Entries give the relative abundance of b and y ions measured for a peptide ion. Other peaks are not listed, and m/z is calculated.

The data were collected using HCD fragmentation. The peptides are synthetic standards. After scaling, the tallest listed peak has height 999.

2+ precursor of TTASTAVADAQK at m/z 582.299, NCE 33
147.113	157	y1
203.103	545	b2
274.140	60	b3
275.171	138	y2
346.208	359	y3
361.172	41	b4
461.235	339	y4
532.273	633	y5
631.341	640	y6
702.378	698	y7
803.426	564	y8
890.458	808	y9
961.495	999	y10
1017.485	16	b11
1062.543	49	y11

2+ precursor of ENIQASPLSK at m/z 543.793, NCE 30
147.113	968	y1
234.145	318	y2
244.093	764	b2
357.177	125	b3
422.250	148	y8^2+
444.282	377	y4
531.314	555	y5
602.351	999	y6
730.409	689	y7
843.493	327	y8

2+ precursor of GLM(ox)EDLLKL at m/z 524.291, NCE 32
132.102	196	y1
171.113	420	b2
260.197	864	y2
318.148	172	b3
373.281	206	y3
439.239	323	y7^2+
447.191	39	b4
486.365	156	y4
495.781	53	y8^2+
562.218	126	b5
601.392	245	y5
675.302	206	b6
730.435	468	y6
788.386	102	b7
877.470	999	y7

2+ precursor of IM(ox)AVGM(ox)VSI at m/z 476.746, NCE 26
132.102	444	y1
219.134	999	y2
261.127	78	b2
332.164	84	b3
431.232	77	b4
488.254	105	b5
635.289	564	b6
734.358	147	b7

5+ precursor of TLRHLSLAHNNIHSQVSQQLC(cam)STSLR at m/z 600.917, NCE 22
175.119	13	y1
238.645	8	y4^2+
282.161	16	y5^2+
288.203	17	y2
362.176	131	y6^2+
375.235	61	y3
418.718	51	y7^2+
476.283	113	y4
482.748	12	y8^2+
503.280	28	b13^3+
563.315	462	y5
574.976	25	b15^3+
607.999	106	b16^3+
629.344	6	b11^2+
637.010	99	b17^3+
679.696	280	b18^3+
703.680	48	y18^3+
722.382	999	b19^3+
723.345	770	y6
727.359	76	y19^3+
754.416	61	b13^2+
760.077	160	b20^3+
813.421	8	b21^3+
836.429	83	y7
911.495	22	b16^2+
964.488	9	y8
1019.040	20	b18^2+
1083.070	8	b19^2+

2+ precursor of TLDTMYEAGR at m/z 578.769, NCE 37
175.119	289	y1
215.139	869	b2
232.140	43	y2
303.178	307	y3
330.166	133	b3
431.214	40	b4
432.220	172	y4
595.283	477	y5
726.324	260	y6
827.372	480	y7
925.397	76	b8
942.399	999	y8
1055.483	23	y9

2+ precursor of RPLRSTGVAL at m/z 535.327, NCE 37
132.102	846	y1
203.139	614	y2
384.727	186	b7^2+
434.262	225	b8^2+
469.780	234	b9^2+
610.378	135	b5
913.547	999	y9

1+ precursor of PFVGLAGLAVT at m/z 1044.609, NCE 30
245.128	882	b2
344.197	738	b3
401.218	825	b4
514.302	783	b5
585.340	999	b6
642.361	937	b7
755.445	799	b8
826.482	903	b9
925.551	238	b10

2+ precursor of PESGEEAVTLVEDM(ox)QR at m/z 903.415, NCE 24
175.119	124	y1
227.103	317	b2
314.135	155	b3
450.213	142	y3
500.199	236	b5
565.240	149	y4
629.241	311	b6
694.282	469	y5
700.278	385	b7
790.367	303	y14^2+
793.351	510	y6
799.347	521	b8
900.395	107	b9
906.435	330	y7
1007.483	999	y8
1013.479	94	b10
1106.551	368	y9
1112.547	179	b11
1177.588	334	y10
1241.590	89	b12
1306.631	171	y11
1492.695	98	y13
1579.727	283	y14

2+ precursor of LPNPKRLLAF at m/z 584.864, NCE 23
166.086	282	y1
211.144	88	b2
237.123	73	y2
325.187	147	b3
410.264	47	b7^2+
422.774	39	y7^2+
466.806	255	b8^2+
479.795	440	y8^2+
502.324	523	b9^2+
528.322	999	y9^2+
619.393	32	y5
706.436	23	b6
819.520	30	b7
844.540	287	y7
958.583	162	y8

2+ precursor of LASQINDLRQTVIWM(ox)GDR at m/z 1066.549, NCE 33
175.119	999	y1
185.128	125	b2
272.160	25	b3
290.146	29	y2
347.167	166	y3
400.219	157	b4
494.203	37	y4
513.303	53	b5
620.836	49	b11^2+
639.325	26	y10^2+
680.282	95	y5
695.867	864	y11^2+
742.373	115	b7
753.380	39	y12^2+
793.366	76	y6
810.402	26	y13^2+
819.952	20	b14^2+
855.457	17	b8
892.435	30	y7
930.973	16	y15^2+
974.489	15	y16^2+
993.482	38	y8
1011.558	134	b9
1121.541	59	y9
1139.617	25	b10
1240.664	38	b11
1339.733	123	b12
1452.817	239	b13
1638.896	87	b14
1957.980	70	b17